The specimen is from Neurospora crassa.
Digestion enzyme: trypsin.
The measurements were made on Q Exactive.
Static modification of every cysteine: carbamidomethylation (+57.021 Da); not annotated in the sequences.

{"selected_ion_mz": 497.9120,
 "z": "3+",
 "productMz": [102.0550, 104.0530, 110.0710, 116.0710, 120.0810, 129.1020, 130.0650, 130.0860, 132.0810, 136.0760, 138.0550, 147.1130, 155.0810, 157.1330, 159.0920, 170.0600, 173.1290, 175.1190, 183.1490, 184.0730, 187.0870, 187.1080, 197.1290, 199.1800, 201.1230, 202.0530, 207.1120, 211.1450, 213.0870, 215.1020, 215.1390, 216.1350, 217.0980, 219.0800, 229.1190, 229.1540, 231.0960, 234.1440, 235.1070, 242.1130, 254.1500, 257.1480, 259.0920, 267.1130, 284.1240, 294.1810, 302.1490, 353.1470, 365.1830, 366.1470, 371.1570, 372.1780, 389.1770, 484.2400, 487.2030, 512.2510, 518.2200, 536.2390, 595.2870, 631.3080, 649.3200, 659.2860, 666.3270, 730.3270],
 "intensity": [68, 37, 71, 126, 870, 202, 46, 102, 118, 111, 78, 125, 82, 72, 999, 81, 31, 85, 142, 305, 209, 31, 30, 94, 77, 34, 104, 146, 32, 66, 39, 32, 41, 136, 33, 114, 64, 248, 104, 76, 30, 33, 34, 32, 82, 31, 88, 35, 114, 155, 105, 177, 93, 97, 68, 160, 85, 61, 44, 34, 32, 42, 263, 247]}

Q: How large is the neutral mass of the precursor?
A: 1490.714 Da, which is the difference m/z − 1.00728 multiplied by 3.

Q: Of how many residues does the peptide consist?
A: 13 residues.

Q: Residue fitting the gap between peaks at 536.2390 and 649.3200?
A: The gap equals 113.0810 and corresponds to leucine or isoleucine (L/I), which has a residue mass of 113.0841.

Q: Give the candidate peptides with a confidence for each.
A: FSATELIAM[Oxidation]FMSK (99%)

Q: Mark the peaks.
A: imm. F (120.0810), y6-CH4SO (666.3270), y2 (234.1440), y6 (730.3270), y1-H2O (129.1020), y4 (512.2510), internal AM[Oxidation]F (366.1470), y1 (147.1130), y3 (365.1830), a2 (207.1120), b2 (235.1070), y1-NH3 (130.0860), b4-H2O (389.1770), b5-H2O (518.2200), imm. E (102.0550), b5 (536.2390), y5-CH4SO (595.2870), y5 (659.2860), b2-H2O (217.0980), imm. M (104.0530), b6-H2O (631.3080), y2-H2O (216.1350), b6 (649.3200)

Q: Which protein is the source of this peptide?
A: Heat shock protein hsp88 (hsp88, O74225), residues 111 to 123.